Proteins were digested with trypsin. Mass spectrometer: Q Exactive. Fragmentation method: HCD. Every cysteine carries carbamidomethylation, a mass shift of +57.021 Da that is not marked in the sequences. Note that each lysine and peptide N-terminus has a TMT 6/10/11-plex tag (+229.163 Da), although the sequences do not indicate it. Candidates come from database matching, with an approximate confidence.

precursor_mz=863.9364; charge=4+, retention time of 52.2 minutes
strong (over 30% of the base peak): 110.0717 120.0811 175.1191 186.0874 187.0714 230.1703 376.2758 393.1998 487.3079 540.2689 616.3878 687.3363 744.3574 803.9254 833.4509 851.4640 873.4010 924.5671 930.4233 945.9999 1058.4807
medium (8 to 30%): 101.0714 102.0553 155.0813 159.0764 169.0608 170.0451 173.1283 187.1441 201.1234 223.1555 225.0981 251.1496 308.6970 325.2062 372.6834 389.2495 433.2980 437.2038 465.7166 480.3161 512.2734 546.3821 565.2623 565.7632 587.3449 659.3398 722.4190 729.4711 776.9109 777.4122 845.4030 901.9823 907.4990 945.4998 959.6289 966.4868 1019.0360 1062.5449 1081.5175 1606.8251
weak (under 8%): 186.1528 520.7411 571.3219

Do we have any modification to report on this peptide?
Yes, this peptide has dioxidation on M1.

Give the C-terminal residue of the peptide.
Residue: arginine (R).

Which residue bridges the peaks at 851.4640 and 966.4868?
That is a gap of 115.0228, so it matches aspartate (D) (residue mass 115.0269).

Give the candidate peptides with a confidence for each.
M[Dioxidation]FFGEGQASLSFSHLNKDDEGLYTLR (highly likely, 90%)

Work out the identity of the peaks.
mz,ion
101.0714,imm(Q)
102.0553,imm(E)
110.0717,imm(H)
120.0811,imm(F)
159.0764,AS internal
169.0608,GE-H2O internal
173.1283,SL-CO internal
175.1191,y1
186.0874,GQ internal
187.0714,GE internal
201.1234,SL internal
223.1555,HL-CO internal
225.0981,SH internal
230.1703,whole tag
251.1496,HL internal
389.2495,y3
393.1998,b1
512.2734,a2
540.2689,b2
659.3398,a3
687.3363,b3
722.4190,y6
744.3574,b4
776.9109,y11^2
777.4122,y11^2 M+1
833.4509,y12^2
845.4030,a5
851.4640,y7
873.4010,b5
901.9823,y13^2
930.4233,b6
945.4998,y14^2
945.9999,y14^2 M+1
966.4868,y8
1019.0360,y15^2
1058.4807,b7
1062.5449,y16^2
1081.5175,y9

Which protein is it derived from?
Myomesin 2 (Myom2, Q14BI5), residues 331 to 356.

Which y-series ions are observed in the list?
y1, y3, y6, y7, y8, y9, y11, y12, y13, y14, y15 and y16.

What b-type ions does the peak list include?
b1, b2, b3, b4, b5, b6 and b7.